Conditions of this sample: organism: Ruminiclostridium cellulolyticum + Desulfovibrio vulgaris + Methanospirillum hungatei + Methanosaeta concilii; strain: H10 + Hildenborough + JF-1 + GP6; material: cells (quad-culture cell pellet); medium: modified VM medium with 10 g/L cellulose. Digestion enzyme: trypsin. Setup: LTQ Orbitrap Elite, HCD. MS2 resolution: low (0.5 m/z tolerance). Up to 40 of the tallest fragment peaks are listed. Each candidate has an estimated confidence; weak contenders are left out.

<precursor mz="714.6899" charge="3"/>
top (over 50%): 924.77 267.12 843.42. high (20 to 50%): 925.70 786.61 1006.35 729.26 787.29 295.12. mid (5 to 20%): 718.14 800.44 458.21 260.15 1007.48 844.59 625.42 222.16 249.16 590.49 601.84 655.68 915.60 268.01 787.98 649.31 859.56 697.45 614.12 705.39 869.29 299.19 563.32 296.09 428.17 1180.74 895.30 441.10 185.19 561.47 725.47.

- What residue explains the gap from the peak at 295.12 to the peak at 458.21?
  Gap of 163.09 observed, consistent with residue mass 163.06 for tyrosine (Y).

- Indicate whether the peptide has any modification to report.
  Nope.

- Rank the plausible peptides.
  MYYLDFEPDRIPQDVIK
Assignment confidence: almost certain

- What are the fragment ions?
  y_2+ 260.15, a_2+ 267.12, b_2+ 295.12, b_3+ 458.21, y_11++ 655.68, y_12++ 729.26, y_13++ 786.61, y_14++ 843.42, y_15-H2O++ 915.60, y_15++ 924.77, y_16++ 1006.35, y_10+ 1180.74

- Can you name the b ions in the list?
  b2 and b3.

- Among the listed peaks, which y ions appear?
  y2, y10, y11, y12, y13, y14, y15 and y16.

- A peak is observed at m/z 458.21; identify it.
  For m/z 458.21, the assignment is b_3+: the first 3 residues (MYY), charge 1+.

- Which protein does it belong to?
  Flavin reductase like domain-containing protein (Ccel_1037, B8I9D9, Ruminiclostridium cellulolyticum), residues 130 to 146.